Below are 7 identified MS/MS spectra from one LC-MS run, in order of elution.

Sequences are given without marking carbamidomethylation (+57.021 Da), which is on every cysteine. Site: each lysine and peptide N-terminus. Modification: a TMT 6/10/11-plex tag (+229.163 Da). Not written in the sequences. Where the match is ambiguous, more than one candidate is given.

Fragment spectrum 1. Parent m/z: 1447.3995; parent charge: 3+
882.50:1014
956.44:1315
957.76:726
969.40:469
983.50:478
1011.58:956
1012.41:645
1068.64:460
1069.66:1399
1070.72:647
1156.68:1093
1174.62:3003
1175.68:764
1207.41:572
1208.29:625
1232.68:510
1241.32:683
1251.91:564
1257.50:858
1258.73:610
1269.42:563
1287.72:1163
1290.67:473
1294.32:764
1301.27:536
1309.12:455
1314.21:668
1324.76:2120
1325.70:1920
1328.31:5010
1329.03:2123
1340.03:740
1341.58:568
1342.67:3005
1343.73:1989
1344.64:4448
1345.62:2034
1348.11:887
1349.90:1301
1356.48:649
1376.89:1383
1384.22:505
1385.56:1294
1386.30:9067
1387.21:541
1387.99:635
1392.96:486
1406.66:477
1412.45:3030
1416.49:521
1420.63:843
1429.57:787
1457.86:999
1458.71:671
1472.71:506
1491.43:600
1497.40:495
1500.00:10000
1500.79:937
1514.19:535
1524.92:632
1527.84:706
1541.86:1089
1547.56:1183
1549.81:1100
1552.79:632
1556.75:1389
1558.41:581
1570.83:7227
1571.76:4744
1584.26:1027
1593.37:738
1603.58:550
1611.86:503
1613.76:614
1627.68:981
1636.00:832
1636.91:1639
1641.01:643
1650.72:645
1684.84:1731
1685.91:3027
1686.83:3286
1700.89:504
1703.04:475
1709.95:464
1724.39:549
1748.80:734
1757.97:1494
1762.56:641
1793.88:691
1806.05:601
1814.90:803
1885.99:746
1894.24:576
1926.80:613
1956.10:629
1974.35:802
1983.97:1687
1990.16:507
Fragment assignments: y5 (882.50) | b6 (956.44) | y6 (1011.58) | y6 M+1 (1012.41) | b7 (1069.66) | b7 M+1 (1070.72) | b8 (1156.68) | y7 (1174.62) | y7 M+1 (1175.68) | y8 (1287.72) | b10-H2O (1324.76) | y23++ (1328.31) | b23++ (1329.03) | b10 (1342.67) | b10 M+1 (1343.73) | y9 (1344.64) | y9 M+1 (1345.62) | b24-H2O++ (1348.11) | y24++ (1385.56) | y10 (1457.86) | y10 M+1 (1458.71) | y26++ (1500.00) | b12-H2O (1552.79) | y11 (1556.75) | b12 (1570.83) | b12 M+1 (1571.76) | y13 (1684.84) | b13 (1685.91) | b13 M+1 (1686.83) | y16 (1956.10) | b35-H2O++ or b35-NH3++ (1974.35)
Top candidate: QIQDLELSSVEVDPCGDAQAAAEGAVLGLYEYDDLK
Estimated probability: 90%
PTMs: only the fixed ones | Molecular formula: C183[13C]8H301N43[15N]2O67S | Order not shown by the fragments: Q1-E6, S9-V10, E11-V12, P14-A20, A21-E23, G24-A25, Y32-K36

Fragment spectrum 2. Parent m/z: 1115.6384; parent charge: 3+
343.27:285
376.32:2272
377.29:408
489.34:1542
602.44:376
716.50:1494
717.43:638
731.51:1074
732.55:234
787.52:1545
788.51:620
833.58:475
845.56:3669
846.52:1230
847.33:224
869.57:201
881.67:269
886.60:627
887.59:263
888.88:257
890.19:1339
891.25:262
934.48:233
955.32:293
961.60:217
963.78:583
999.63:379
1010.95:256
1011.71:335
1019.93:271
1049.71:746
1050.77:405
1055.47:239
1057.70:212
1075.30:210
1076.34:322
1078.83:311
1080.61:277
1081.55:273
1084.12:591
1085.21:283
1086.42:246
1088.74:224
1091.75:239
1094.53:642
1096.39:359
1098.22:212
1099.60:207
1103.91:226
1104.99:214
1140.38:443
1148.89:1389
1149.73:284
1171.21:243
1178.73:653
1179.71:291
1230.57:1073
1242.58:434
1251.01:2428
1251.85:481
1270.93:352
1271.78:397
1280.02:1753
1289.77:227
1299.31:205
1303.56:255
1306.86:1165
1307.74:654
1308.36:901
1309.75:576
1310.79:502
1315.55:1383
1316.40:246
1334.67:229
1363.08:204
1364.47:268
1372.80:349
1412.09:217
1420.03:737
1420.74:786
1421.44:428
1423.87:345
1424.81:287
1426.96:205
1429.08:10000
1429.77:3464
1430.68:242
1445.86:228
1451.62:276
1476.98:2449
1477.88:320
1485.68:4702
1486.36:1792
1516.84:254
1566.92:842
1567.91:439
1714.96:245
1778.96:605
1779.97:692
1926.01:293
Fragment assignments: b1 (343.27) | y1 (376.32) | y1 M+1 (377.29) | y2 (489.34) | y3 (602.44) | y4 (716.50) | y4 M+1 (717.43) | b5 (731.51) | b5 M+1 (732.55) | y5 (787.52) | y5 M+1 (788.51) | b14++ (833.58) | b6 (845.56) | b6 M+1 (846.52) | y6-NH3 (869.57) | y6 (886.60) | y6 M+1 (887.59) | b15++ (890.19) | y14++ (961.60) | b8 (999.63) | y7 (1049.71) | y7 M+1 (1050.77) | b18++ (1084.12) | b19++ (1148.89) | y8 (1178.73) | y8 M+1 (1179.71) | b20++ (1230.57) | y20++ (1251.01) | b21++ (1280.02) | y9-NH3 (1289.77) | y9 (1306.86) | b11 (1309.75) | b11 M+1 (1310.79) | b22++ (1315.55) | y22++ (1364.47) | b12 (1423.87) | b12 M+1 (1424.81) | b24++ (1429.08) | b25++ (1485.68) | y11 (1566.92) | y11 M+1 (1567.91) | b15 (1778.96) | b15 M+1 (1779.97) | b16 (1926.01)
Top candidate: ISTSLNPGNPVNNQIFLQEYVANLLK
Estimated probability: 99%
PTMs: only the fixed ones | Molecular formula: C146[13C]8H248N36[15N]2O44 | Order not shown by the fragments: S2-S4, P7-G8, N9-V11, N13-Q14

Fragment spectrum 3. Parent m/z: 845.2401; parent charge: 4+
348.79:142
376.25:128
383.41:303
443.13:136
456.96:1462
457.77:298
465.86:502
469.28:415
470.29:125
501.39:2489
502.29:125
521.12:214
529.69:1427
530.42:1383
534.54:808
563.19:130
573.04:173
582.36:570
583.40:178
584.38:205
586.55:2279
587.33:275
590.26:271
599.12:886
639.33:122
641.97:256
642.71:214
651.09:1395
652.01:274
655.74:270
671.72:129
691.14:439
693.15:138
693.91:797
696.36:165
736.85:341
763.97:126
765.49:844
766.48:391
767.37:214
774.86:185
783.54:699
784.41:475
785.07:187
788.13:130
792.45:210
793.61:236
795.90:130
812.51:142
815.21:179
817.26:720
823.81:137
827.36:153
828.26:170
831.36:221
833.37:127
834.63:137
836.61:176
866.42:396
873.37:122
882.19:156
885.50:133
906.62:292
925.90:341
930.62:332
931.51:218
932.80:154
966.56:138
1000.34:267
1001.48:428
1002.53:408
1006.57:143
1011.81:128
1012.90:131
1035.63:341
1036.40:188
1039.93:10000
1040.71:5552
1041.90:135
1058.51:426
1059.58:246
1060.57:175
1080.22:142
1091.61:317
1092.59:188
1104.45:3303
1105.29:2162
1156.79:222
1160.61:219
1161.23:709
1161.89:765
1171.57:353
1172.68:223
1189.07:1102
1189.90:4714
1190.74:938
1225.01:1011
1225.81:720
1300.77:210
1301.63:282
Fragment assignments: b3 (469.28) | b3 M+1 (470.29) | b9++ (501.39) | y7++ (534.54) | b4 (582.36) | b4 M+1 (583.40) | b11++ (586.55) | y8++ (599.12) | b12++ (651.09) | b7 (783.54) | b17++ (906.62) | b8 (930.62) | b8 M+1 (931.51) | b9 (1001.48) | y16++ (1039.93) | b10 (1058.51) | b10 M+1 (1059.58) | b20++ (1091.61) | y17++ (1104.45) | y18++ (1160.61) | b11 (1171.57) | b11 M+1 (1172.68) | y19++ (1189.07) | y20++ (1225.01) | b12 (1300.77)
Top candidate: APALGGSFAGLEPMGLLWALEPEKPLVR
Estimated probability: 99%
PTMs: only the fixed ones | Molecular formula: C152[13C]8H255N35[15N]2O40S | Order not shown by the fragments: A1-A3, G5-S7, P13-L17, W18-L20, P22-R28

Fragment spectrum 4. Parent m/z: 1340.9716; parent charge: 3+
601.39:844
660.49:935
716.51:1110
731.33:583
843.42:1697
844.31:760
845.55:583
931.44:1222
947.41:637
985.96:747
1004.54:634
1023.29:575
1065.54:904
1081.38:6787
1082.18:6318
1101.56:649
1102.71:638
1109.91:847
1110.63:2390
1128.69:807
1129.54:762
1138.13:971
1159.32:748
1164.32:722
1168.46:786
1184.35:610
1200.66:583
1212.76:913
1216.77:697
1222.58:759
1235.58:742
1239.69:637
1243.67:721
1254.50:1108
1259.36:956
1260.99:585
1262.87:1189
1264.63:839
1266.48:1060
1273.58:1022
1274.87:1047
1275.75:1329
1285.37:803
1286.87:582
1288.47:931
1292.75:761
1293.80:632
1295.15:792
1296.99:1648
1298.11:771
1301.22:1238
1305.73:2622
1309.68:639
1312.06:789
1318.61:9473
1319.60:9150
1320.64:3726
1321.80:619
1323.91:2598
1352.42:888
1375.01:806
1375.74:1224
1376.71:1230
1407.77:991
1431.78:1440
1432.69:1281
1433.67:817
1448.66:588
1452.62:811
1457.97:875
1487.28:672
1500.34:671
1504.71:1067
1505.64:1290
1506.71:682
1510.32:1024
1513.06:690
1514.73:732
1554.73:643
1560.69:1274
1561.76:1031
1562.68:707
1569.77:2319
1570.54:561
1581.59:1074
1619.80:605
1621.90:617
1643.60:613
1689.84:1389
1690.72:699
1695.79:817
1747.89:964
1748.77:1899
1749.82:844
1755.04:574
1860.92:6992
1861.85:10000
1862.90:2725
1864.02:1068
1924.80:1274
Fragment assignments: b3-H2O (601.39) | y12++ (716.51) | b6 (1004.54) | y18++ (1081.38) | y19-H2O++ (1128.69) | y21++ (1259.36) | y11 (1318.61) | y11 M+1 (1319.60) | y22++ (1323.91) | b20++ (1352.42) | b9 (1375.74) | b9 M+1 (1376.71) | y12 (1431.78) | y12 M+1 (1432.69) | y25-H2O++ (1500.34) | b10 (1504.71) | y13 (1560.69) | y13 M+1 (1561.76) | b11 (1619.80) | y14 (1689.84) | y14 M+1 (1690.72) | b12 (1747.89) | b13 (1860.92)
Top candidate: TQCQAWEELEDQLPNFLEELPDCPCTLTQAR
Estimated probability: 90%
PTMs: only the fixed ones | Molecular formula: C169[13C]4H267N44[15N]O59S3 | Order not shown by the fragments: T1-W6, E7-L9, P14-L17, P21-R31

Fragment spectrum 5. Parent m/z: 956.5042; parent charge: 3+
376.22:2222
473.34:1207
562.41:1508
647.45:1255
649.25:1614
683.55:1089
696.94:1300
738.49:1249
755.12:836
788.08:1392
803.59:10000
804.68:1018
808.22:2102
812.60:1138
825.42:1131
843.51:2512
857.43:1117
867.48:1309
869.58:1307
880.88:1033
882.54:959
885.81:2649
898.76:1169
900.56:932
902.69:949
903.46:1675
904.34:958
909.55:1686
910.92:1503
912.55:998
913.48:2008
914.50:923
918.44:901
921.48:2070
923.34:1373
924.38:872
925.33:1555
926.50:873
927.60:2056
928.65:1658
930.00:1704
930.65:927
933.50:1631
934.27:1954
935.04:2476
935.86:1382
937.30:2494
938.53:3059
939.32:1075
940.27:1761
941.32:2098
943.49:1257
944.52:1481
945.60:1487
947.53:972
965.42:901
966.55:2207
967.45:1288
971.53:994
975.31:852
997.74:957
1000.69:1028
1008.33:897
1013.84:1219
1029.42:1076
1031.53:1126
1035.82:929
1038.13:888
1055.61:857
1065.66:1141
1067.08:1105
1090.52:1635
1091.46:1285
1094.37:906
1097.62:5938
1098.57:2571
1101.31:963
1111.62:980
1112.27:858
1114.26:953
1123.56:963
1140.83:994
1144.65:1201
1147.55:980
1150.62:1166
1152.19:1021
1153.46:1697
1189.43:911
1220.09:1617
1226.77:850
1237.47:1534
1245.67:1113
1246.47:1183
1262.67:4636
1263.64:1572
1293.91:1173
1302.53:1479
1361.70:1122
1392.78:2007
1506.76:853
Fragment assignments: y1 (376.22) | y2 (562.41) | b10++ (696.94) | y10++ (738.49) | y11++ (788.08) | b12++ (803.59) | y4 (812.60) | b5 (867.48) | y5 (927.60) | a6 (938.53) | b6 (966.55) | b6 M+1 (967.45) | y6 (1090.52) | y6 M+1 (1091.46) | b7 (1097.62) | b7 M+1 (1098.57) | y7 (1147.55) | y8 (1262.67) | y8 M+1 (1263.64) | y9 (1361.70) | b10 (1392.78) | b11 (1506.76)
Top candidate: LVDFYVMPVVNVDGYDYSWK
Estimated probability: 99%
PTMs: only the fixed ones | Molecular formula: C131[13C]8H201N25[15N]2O36S | Order not shown by the fragments: L1-Y5, P8-V9, Y17-S18

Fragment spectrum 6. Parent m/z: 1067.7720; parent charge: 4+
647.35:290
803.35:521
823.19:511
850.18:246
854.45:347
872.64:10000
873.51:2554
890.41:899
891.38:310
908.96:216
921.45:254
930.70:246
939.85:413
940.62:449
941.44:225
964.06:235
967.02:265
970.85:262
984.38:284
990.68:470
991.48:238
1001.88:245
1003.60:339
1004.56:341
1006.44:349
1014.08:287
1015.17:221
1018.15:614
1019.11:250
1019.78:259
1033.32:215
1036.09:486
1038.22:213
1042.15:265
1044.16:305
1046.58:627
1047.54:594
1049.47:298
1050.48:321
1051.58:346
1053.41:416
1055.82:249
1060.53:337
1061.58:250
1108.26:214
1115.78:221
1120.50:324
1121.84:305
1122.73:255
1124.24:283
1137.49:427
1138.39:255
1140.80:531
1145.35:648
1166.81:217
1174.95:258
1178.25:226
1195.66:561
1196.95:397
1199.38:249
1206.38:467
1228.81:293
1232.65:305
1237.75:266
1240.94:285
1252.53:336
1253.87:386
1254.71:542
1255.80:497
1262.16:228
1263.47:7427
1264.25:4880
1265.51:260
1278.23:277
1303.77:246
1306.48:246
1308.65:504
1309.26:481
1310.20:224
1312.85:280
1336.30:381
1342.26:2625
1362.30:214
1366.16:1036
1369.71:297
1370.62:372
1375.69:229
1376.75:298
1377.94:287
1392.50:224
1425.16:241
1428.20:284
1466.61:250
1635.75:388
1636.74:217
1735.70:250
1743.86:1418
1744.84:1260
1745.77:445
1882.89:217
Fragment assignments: y7 (803.35) | b14++ (872.64) | y8 (890.41) | y8 M+1 (891.38) | y9 (1003.60) | b8 (1006.44) | y10 (1060.53) | y10 M+1 (1061.58) | b9 (1137.49) | b9 M+1 (1138.39) | b10 (1252.53) | y23++ (1263.47) | y13 (1376.75) | y13 M+1 (1377.94) | b14 (1743.86) | b14 M+1 (1744.84)
Top candidate: LFGGSSDLMDYDNVPTTVFTPLEYGCVGLSEEEAVAR
Estimated probability: 90%
PTMs: only the fixed ones | Molecular formula: C185[13C]4H288N43[15N]O64S2 | Order not shown by the fragments: L1-L8, Y11-V14, P15-Y24, G25-V27, E31-R37

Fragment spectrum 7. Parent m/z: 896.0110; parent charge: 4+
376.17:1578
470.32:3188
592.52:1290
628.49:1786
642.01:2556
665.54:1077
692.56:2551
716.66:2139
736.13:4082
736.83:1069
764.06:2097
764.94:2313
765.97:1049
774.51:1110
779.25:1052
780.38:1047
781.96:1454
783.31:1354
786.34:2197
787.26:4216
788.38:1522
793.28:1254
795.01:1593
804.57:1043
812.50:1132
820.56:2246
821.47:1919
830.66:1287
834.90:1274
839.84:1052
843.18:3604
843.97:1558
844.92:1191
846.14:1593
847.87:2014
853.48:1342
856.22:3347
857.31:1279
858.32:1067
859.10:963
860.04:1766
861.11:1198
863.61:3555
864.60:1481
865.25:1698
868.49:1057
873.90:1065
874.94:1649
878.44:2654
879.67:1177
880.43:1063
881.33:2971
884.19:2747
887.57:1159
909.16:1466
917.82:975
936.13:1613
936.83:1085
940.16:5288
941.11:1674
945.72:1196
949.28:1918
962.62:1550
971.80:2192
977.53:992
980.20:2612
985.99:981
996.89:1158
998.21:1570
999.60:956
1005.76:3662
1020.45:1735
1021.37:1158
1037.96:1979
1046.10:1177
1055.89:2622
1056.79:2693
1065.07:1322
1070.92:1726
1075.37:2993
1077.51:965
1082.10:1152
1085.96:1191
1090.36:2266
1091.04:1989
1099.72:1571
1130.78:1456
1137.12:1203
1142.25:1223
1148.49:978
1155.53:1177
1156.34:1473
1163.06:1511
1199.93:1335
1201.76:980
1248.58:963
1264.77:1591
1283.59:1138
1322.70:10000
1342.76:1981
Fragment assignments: y11++ (736.13) | b5 (793.28) | y13++ (843.18) | b13++ (856.22) | y15++ (936.13) | b15-H2O++ (940.16) | y16++ (971.80) | b16++ (1005.76) | b7 (1020.45) | b7 M+1 (1021.37) | b18++ (1099.72) | y20++ (1199.93)
Top candidate: YAVDDVQYVDEIASVLTSQKPSVLLTLR
Estimated probability: 90%
PTMs: only the fixed ones | Molecular formula: C156[13C]8H268N36[15N]2O50 | Order not shown by the fragments: Y1-D5, V6-Q7, V9-I12, S14-V15, Q19-R28

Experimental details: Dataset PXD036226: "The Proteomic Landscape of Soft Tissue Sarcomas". Organism(s): Homo sapiens. Proteolysis was carried out with trypsin. Peptides were fragmented with CID and the spectra were recorded on Orbitrap Fusion Lumos. Fragment tolerance: 0.5 m/z.